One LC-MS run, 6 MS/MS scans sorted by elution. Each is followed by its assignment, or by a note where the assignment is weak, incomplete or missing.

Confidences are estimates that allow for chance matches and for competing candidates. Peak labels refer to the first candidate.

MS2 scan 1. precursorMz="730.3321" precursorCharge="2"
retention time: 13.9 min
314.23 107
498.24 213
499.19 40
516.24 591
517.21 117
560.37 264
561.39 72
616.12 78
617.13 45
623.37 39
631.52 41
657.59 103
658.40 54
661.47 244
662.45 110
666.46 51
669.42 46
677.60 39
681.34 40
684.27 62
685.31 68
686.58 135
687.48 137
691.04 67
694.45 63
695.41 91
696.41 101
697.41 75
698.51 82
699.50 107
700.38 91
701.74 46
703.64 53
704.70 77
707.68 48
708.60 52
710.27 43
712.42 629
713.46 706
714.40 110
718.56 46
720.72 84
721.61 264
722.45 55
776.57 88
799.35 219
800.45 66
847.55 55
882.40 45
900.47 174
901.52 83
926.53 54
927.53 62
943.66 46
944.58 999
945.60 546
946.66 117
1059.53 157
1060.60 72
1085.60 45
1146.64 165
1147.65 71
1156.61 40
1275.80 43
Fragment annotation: 560.37 -> y5, 661.47 -> y6, 776.57 -> y7, 847.55 -> y8, 944.58 -> y9, 1059.53 -> y10, 1146.64 -> y11, 1275.80 -> y12, 314.23 -> b3, 516.24 -> b5, 684.27 -> b7, 799.35 -> b8, 900.47 -> b9, 926.53 -> y9-H2O, 927.53 -> y9-NH3, 498.24 -> b5-H2O, 666.46 -> b7-H2O, 882.40 -> b9-H2O, 721.61 -> parent-H2O++, 517.21 -> b5 iso1, 561.39 -> y5 iso1, 662.45 -> y6 iso1, 800.45 -> b8 iso1, 901.52 -> b9 iso1, 945.60 -> y9 iso1, 1060.60 -> y10 iso1, 1147.65 -> y11 iso1
Best match: SPQ(+0.98)SDPADTPTNTK
Conf.: 98%

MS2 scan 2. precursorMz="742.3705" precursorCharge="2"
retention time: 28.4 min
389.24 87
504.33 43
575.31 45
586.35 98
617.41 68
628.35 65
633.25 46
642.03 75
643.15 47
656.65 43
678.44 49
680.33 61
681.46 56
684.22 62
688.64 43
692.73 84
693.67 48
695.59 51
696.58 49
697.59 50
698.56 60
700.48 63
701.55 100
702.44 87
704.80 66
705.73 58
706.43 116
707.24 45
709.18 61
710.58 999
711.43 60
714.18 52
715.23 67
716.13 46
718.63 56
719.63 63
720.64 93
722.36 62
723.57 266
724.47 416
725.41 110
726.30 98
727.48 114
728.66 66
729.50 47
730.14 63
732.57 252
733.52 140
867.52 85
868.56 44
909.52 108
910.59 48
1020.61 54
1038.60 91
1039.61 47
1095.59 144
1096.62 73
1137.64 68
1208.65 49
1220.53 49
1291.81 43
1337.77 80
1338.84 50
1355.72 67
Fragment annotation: 389.24 -> y3, 504.33 -> y4, 617.41 -> y5, 909.52 -> y7, 1038.60 -> y8, 1137.64 -> y9, 1355.72 -> y11, 678.44 -> y11++, 575.31 -> b5, 867.52 -> b7, 1095.59 -> b9, 1208.65 -> b10, 1337.77 -> b11, 1020.61 -> y8-H2O, 868.56 -> b7 iso1, 910.59 -> y7 iso1, 1039.61 -> y8 iso1, 1096.62 -> b9 iso1, 1338.84 -> b11 iso1
Best match: KAM(+15.99)VEYEIDLQ(+0.98)K
Conf.: 99%

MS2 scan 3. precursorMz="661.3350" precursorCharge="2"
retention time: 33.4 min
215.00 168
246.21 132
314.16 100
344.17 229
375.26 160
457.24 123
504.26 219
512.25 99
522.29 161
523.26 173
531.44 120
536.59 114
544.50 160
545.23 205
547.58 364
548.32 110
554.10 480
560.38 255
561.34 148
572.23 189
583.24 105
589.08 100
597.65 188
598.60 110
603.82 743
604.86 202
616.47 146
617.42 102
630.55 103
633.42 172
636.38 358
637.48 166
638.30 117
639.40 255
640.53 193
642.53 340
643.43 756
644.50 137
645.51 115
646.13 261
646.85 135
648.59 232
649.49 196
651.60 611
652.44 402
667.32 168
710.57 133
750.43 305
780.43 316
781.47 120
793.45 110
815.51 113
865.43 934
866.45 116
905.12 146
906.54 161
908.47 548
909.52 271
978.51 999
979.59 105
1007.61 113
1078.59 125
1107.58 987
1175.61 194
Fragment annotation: 246.21 -> y2, 375.26 -> y3, 522.29 -> y4, 636.38 -> y5, 750.43 -> y6, 865.43 -> y7, 978.51 -> y8, 1107.58 -> y9, 344.17 -> b3, 457.24 -> b4, 572.23 -> b5, 1175.61 -> b10, 637.48 -> y5 iso1, 866.45 -> y7 iso1, 979.59 -> y8 iso1
Best match: TLQ(+0.98)LDNNFEVK
Conf.: 99%

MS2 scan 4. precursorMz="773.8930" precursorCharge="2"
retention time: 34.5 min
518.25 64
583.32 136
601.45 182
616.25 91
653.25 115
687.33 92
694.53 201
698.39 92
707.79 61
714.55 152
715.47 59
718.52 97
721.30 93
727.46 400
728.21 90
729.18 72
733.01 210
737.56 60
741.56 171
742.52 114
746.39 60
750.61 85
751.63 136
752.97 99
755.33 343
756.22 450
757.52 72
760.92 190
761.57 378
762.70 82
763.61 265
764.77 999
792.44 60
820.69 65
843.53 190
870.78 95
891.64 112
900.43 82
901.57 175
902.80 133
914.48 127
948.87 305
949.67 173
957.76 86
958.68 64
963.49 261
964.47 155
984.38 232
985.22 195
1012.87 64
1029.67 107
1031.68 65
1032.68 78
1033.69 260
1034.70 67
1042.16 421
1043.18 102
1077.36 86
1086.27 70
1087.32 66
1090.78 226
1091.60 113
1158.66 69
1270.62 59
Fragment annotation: 601.45 -> y5, 714.55 -> y6, 843.53 -> y7, 914.48 -> y8, 1029.67 -> y9, 1158.66 -> y10, 518.25 -> b4, 616.25 -> b5-NH3, 687.33 -> b6-NH3, 1270.62 -> b11-NH3, 1032.68 -> a9, 764.77 -> parent-H2O++, 715.47 -> y6 iso1
Best match: QIM(+15.99)EN(+0.98)AEINNIIK
Conf.: 99%

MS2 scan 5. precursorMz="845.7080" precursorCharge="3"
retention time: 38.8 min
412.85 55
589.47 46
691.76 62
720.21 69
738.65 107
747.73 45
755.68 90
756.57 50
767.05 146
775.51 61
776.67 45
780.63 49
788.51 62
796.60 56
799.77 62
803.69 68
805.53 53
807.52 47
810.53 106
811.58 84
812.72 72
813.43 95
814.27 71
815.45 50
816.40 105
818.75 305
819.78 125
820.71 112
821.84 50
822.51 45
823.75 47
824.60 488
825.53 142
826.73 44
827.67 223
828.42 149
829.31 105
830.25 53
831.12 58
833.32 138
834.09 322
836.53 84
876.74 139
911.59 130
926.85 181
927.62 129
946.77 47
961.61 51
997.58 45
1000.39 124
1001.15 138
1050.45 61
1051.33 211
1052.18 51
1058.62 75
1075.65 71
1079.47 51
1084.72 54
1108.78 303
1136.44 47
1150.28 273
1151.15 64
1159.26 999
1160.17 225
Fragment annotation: 824.60 -> y8, 911.59 -> y9, 1058.62 -> y10, 755.68 -> y14++, 876.74 -> y16++, 926.85 -> y17++, 1000.39 -> y18++, 1051.33 -> y19++, 1108.78 -> y20++, 1159.26 -> y21++, 1079.47 -> b10-NH3, 825.53 -> y8 iso1
Best match: AM(+15.99)TDTFTLQAHDQ(+0.98)FSPFSSSSGR
Conf.: 70%
Other candidates: AM(+15.99)TDTFTLQ(+0.98)AHDQFSPFSSSSGR - 20%

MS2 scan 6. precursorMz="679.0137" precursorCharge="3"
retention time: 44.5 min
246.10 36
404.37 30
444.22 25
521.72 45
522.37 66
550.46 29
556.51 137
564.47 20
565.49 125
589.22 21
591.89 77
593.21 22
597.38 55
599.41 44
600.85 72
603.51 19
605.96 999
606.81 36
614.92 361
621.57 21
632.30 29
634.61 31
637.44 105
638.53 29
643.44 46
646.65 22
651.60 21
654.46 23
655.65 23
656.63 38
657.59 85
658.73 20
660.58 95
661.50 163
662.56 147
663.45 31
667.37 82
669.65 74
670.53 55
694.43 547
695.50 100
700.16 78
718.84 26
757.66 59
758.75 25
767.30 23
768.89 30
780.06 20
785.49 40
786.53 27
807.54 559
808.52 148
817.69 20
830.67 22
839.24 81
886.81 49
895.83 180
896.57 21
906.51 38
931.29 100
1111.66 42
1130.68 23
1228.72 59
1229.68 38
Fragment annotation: 522.37 -> y4, 637.44 -> y5, 694.43 -> y6, 807.54 -> y7, 404.37 -> y7++, 906.51 -> y8, 599.41 -> b5, 785.49 -> b6, 565.49 -> b9++, 1228.72 -> b10, 614.92 -> b10++, 700.16 -> b12++, 839.24 -> b14++, 556.51 -> b9-H2O++, 605.96 -> b10-H2O++, 895.83 -> b15++ or y15-H2O++, 931.29 -> b16++ or y16-H2O++, 638.53 -> y5 iso1, 695.50 -> y6 iso1, 808.52 -> y7 iso1, 1229.68 -> b10 iso1
Best match: RAEEIWQQ(+0.98)SVIGDYLAR
Conf.: 60%
Other candidates: RAEEIWQ(+0.98)QSVIGDYLAR - 40%

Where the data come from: Sample source (organism): Homo sapiens. Sample conditions: strain: HEK293T; material: cells; treatment: bait: MALAT1-targeting guide RNA; method: CARPID proximity labelling, LC-MS/MS. Proteins were digested with trypsin. Low-resolution MS/MS; allow 0.5 m/z on fragment masses.